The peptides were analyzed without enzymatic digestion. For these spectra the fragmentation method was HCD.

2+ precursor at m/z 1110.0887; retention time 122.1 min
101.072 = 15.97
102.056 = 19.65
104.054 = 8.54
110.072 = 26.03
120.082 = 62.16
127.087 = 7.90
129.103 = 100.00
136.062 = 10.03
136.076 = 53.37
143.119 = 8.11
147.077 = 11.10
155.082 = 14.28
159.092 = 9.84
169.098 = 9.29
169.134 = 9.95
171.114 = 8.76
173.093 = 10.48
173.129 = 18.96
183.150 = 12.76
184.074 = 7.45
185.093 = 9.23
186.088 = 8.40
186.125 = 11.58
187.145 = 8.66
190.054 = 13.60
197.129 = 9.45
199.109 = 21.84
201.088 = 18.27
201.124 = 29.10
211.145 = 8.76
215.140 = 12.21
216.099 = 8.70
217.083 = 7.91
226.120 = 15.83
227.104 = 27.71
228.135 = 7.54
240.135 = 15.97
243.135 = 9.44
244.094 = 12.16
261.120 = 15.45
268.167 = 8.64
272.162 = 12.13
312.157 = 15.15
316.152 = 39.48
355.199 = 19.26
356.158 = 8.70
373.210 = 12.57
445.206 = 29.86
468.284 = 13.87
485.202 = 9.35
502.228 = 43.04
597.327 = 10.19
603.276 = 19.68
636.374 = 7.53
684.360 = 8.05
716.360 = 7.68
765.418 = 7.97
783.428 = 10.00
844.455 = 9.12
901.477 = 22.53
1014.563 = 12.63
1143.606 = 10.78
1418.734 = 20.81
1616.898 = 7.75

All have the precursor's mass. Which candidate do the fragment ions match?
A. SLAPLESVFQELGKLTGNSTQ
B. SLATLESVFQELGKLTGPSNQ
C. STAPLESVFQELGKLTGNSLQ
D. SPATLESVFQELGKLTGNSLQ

B; SLATLESVFQELGKLTGPSNQ. b and y ion matches: 3 for A, 15 for B, 1 for C and 2 for D.

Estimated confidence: confident
Ion assignments:
101.072 → Q immonium
102.056 → E immonium
120.082 → F immonium
127.087 → GP-28 internal
143.119 → LG-28 internal
147.077 → y1
155.082 → GP internal
171.114 → LG internal
173.093 → AT internal
173.129 → a2
185.093 → PS internal
186.125 → GK internal
187.145 → TL-28 internal
197.129 → TL-18 internal
201.124 → b2
215.140 → TL internal
217.083 → ES internal
243.135 → LE internal
244.094 → y2-17
261.120 → y2
272.162 → b3
316.152 → ESV internal
355.199 → b4-18
356.158 → GPSN internal
373.210 → b4
445.206 → y4
468.284 → b5-18
485.202 → y5-17
502.228 → y5
597.327 → b6-18
603.276 → y6
684.360 → b7-18
716.360 → y7
783.428 → b8-18
844.455 → y8
901.477 → y9
1014.563 → y10
1143.606 → y11
1418.734 → y13
1616.898 → b15